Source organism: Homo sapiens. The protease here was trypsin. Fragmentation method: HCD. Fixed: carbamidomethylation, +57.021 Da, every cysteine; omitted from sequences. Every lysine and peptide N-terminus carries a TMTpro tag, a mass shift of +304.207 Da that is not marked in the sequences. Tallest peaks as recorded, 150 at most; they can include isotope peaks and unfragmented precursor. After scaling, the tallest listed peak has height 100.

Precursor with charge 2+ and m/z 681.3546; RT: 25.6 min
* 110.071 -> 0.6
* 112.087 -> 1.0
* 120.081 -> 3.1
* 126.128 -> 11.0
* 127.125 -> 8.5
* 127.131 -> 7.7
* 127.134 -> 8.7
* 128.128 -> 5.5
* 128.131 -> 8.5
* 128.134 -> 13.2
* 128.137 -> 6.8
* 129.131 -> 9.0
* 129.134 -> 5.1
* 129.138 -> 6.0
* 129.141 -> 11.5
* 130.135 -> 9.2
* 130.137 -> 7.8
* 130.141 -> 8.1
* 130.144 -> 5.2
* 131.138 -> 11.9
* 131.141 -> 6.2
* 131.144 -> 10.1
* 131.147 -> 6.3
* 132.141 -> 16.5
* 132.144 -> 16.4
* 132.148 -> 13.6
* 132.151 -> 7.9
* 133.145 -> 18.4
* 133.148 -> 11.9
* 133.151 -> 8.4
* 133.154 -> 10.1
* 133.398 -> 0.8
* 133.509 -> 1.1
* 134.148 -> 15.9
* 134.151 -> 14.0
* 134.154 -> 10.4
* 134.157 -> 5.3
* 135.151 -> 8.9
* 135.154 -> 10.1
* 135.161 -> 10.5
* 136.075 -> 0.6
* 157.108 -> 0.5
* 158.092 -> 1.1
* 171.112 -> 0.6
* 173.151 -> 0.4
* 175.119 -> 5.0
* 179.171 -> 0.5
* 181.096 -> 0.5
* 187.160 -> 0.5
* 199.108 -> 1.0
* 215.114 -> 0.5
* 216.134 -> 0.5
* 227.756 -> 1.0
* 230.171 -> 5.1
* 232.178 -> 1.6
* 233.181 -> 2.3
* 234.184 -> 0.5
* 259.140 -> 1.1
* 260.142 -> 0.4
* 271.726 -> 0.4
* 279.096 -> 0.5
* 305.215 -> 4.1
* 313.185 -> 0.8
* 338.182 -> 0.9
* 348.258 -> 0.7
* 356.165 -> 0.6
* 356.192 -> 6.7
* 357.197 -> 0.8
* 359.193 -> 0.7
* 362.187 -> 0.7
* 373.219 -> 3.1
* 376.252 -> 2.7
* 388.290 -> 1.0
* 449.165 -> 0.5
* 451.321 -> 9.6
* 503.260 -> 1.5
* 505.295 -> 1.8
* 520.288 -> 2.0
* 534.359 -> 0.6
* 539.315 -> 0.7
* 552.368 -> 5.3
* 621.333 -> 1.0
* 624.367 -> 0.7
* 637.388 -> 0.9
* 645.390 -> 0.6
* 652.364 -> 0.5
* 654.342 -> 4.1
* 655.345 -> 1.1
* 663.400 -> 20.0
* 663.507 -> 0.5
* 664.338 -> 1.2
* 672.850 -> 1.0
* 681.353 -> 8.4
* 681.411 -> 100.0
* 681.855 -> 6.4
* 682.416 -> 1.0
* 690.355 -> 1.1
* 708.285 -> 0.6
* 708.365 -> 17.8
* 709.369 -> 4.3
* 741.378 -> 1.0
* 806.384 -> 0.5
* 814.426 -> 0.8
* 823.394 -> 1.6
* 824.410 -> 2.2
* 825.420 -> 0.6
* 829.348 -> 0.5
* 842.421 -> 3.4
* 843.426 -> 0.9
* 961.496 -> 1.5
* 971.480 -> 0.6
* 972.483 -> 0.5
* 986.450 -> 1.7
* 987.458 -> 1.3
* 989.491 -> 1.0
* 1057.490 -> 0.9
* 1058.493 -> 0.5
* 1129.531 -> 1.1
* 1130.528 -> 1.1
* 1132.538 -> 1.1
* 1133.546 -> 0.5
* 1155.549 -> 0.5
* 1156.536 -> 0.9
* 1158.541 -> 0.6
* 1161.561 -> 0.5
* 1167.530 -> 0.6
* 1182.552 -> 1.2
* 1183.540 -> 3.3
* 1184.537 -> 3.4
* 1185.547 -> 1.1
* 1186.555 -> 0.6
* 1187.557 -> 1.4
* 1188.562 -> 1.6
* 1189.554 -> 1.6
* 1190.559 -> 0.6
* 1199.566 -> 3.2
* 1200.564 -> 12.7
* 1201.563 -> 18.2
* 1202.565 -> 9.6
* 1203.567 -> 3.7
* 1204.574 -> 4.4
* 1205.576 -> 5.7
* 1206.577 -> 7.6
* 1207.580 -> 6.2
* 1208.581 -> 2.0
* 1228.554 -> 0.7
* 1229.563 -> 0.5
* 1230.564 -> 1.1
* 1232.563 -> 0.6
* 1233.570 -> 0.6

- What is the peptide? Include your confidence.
  AYDSTFPTR (0.99)

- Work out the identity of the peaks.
  reporter at 133.145 | y6 at 708.365 | reporter at 132.141 | reporter at 132.144 | reporter at 134.148 | reporter at 134.151 | reporter at 132.148 | reporter at 128.134 | reporter at 131.138 | reporter at 133.148 | reporter at 129.141 | reporter at 126.128 | reporter at 135.161 | reporter at 134.154 | reporter at 131.144 | reporter at 135.154 | reporter at 133.154 | reporter at 130.135 | reporter at 129.131 | reporter at 135.151 | reporter at 127.134 | reporter at 127.125 | reporter at 128.131 | reporter at 133.151 | p 2+ at 681.353 | reporter at 130.141 | reporter at 132.151 | reporter at 130.137 | reporter at 127.131 | reporter at 128.137 | y3-NH3 at 356.192 | p 2+ isotope at 681.855 | reporter at 131.147 | reporter at 131.141 | reporter at 129.138 | reporter at 128.128 | reporter at 134.157 | reporter at 130.144 | reporter at 129.134 | y1 at 175.119 | y6 isotope at 709.369 | b3 at 654.342 | whole tag at 305.215 | b5 at 842.421 | F immonium at 120.081 | y3 at 373.219 | b1 at 376.252 | b5-H2O at 824.410 | y4 at 520.288 | y8 at 986.450 | y7 at 823.394 | a6 at 961.496 | y4-NH3 at 503.260 | y8 isotope at 987.458 | y6-H2O at 690.355 | b3 isotope at 655.345 | y2-NH3 at 259.140 | y1-NH3 at 158.092 | b6 at 989.491 | b4 at 741.378 | R-NH3 immonium at 112.087 | y5 at 621.333 | b5 isotope at 843.426 | y3-NH3 isotope at 357.197 | a5 at 814.426 | a1 at 348.258 | b2 at 539.315 | b5-H2O isotope at 825.420 | b6-H2O at 971.480 | Y immonium at 136.075 | b6-H2O isotope at 972.483 | y1-H2O at 157.108 | y2-NH3 isotope at 260.142